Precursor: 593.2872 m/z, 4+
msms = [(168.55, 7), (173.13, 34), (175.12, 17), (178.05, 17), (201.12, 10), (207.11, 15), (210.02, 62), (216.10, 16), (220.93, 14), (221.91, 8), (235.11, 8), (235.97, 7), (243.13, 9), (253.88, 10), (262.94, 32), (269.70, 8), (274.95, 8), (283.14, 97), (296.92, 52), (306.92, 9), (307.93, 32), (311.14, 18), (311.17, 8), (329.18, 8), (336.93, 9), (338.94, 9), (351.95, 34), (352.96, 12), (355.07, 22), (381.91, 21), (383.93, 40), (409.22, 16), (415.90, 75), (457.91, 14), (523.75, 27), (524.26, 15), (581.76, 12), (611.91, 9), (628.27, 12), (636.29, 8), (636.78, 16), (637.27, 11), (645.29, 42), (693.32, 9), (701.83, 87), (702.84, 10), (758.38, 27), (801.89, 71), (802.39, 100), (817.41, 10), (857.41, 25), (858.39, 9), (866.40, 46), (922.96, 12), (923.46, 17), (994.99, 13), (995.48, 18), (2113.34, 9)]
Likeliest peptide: FYAGSLESILQDNDRHYWR
Confidence in the match: 99%
Next best: nothing close
Mods: none; Calculated mass: 2369.1189 Da; Error: +0.3 ppm; Intensity explained: 56%; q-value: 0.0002; Neutral mass: 2369.120 Da; Residues the ladder does not order: F1-Y2, G4-S5, Q11-D12, N13-D14, R15-H16, Y17-W18
Marked peaks: 173.13 is internal-SL-CO, 175.12 is y1, 201.12 is internal-SL, 207.11 is internal-YA-CO, 216.10 is internal-AGS, 235.11 is internal-YA, 243.13 is internal-LE, 283.14 is a2, 311.14 is b2, 329.18 is internal-AGSL, 409.22 is y5²⁺, 523.75 is y7²⁺, 524.26 is y3, 636.29 is y9-H2O²⁺, 636.78 is y9-NH3²⁺, 645.29 is y9²⁺, 693.32 is y10-NH3²⁺, 701.83 is y10²⁺, 758.38 is y11²⁺, 801.89 is y12²⁺, 802.39 is y12²⁺ 13C, 817.41 is y5, 857.41 is y13-H2O²⁺, 866.40 is y13²⁺, 922.96 is y14²⁺, 923.46 is y14²⁺ 13C, 994.99 is y16²⁺

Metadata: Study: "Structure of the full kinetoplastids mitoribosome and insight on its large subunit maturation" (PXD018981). Species listed for the study: Leishmania tarentolae and Trypanosoma cruzi cruzi. Digestion: trypsin. Spectra were acquired on Q Exactive.